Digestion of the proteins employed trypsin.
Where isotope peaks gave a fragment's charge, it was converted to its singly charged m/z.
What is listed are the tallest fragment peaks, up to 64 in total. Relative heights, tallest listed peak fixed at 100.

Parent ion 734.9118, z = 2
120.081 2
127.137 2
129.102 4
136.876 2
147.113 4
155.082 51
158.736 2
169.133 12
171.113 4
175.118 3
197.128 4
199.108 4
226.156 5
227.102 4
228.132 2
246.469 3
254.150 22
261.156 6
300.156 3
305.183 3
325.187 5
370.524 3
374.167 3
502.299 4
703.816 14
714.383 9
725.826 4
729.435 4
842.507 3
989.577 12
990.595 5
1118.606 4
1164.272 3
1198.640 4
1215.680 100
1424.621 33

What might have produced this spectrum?
1) PGVPEFLNIQLNK, 99%

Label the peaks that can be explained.
1215.680 y10; 155.082 b2; 254.150 b3; 989.577 y8; 169.133 internal VP-CO; 714.383 internal PEFLNI; 261.156 y2; 226.156 a3; 1198.640 y10-NH3; 502.299 y4; 729.435 y6; 197.128 internal VP; 227.102 internal PE; 1118.606 y9; 129.102 y1-H2O; 199.108 internal PE-CO; 147.113 y1; 842.507 y7; 228.132 internal LN; 120.081 imm(F)

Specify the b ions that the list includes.
b2 and b3.

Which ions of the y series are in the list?
y1, y2, y4, y6, y7, y8, y9 and y10.